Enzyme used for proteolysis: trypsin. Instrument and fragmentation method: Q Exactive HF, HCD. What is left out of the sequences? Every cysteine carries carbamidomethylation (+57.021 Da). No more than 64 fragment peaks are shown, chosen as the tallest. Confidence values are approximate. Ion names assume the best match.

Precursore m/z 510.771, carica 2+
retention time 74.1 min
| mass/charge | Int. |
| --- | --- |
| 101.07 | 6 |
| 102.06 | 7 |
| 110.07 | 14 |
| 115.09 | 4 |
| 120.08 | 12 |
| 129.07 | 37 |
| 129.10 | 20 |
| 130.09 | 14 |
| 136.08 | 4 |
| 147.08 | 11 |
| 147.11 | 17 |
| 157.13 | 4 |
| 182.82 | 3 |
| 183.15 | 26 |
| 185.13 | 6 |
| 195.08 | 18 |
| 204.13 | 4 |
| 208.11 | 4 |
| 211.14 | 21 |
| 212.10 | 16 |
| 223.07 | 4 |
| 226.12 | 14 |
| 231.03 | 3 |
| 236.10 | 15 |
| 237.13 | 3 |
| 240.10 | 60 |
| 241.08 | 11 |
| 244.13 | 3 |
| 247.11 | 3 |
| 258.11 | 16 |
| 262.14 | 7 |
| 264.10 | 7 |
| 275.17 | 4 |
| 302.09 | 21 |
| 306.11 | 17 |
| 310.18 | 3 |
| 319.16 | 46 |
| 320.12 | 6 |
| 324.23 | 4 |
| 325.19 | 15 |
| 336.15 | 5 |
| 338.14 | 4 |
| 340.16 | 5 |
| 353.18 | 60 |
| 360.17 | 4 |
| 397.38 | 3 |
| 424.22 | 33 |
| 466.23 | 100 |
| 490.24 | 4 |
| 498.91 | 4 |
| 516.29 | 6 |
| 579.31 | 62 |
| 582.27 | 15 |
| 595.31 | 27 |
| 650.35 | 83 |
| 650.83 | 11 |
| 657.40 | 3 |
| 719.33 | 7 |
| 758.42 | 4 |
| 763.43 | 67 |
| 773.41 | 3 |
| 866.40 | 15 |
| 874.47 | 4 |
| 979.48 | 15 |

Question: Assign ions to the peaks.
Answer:
- 101.07: imm Q
- 102.06: a1
- 120.08: imm F
- 129.10: y1-18
- 130.09: y1-17
- 147.11: y1
- 157.13: LA-28 internal
- 185.13: LA internal
- 240.10: b2-18
- 241.08: b2-17
- 244.13: y2-18
- 258.11: b2
- 262.14: y2
- 319.16: y3
- 320.12: FGD internal
- 353.18: b3-18
- 424.22: b4-18
- 466.23: y4
- 579.31: y5
- 650.35: y6
- 763.43: y7
- 874.47: y8-17

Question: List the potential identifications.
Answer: EQLAIFGDK
Est. probability: 99%
Likely interfering peptide: NPQPIIFHCFAGK, charge 3, m/z 510.26; its peaks: y2 204.13, b2 212.10, y3 275.17, b3 340.16, y5 582.27, y6 719.33, y7 866.40, y8 979.48